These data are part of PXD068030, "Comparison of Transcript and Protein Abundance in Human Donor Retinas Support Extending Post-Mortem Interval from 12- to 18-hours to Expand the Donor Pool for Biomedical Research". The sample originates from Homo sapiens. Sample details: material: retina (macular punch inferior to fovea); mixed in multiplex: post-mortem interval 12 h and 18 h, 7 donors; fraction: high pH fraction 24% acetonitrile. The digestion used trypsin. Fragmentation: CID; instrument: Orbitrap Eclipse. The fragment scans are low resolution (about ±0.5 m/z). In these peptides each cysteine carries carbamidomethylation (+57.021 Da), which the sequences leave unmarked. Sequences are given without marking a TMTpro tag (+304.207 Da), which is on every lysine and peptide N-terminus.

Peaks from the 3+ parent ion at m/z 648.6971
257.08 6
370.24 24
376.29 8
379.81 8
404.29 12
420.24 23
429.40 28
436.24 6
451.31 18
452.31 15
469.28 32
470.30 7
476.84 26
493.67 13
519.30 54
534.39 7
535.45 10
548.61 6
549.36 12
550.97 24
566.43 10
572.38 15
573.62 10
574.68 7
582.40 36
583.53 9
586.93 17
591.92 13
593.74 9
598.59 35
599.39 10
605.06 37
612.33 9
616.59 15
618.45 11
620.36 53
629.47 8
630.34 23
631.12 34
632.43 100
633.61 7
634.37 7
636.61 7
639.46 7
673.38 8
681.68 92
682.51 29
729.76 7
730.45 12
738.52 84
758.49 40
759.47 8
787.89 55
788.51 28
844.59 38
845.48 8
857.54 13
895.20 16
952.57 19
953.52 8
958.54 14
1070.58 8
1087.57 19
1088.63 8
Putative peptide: APVGEVENYVIVLTH
Match probability: 99%
Mods: only the fixed ones
Elemental formula: C83[13C]7H143N19[15N]2O26
Backbone bonds with an ion: 13 of 14
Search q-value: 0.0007
Protein: Tenascin-R (TNR, Q92752)
Organism: Homo sapiens
Order taken from the database: P2-V3
Labelled peaks: y2 at 257.08, y3 at 370.24, b1 at 376.29, b5++ at 379.81, b6++ at 429.40, y4-H2O at 451.31, y4 at 469.28, y4 iso1 at 470.30, b7++ at 493.67, y9-H2O++ at 535.45, b8++ at 550.97, b3 at 572.38, y5 at 582.40, y5 iso1 at 583.53, y10++ at 593.74, b4 at 629.47, b9++ at 632.43, b10++ or y6 at 681.68, a5 at 730.45, b11++ at 738.52, b5 at 758.49, b5 iso1 at 759.47, b12++ at 787.89, y7 or b13++ at 844.59, b6 at 857.54, b14++ at 895.20, y8 at 958.54, y9-NH3 at 1070.58, y9 at 1087.57, y9 iso1 at 1088.63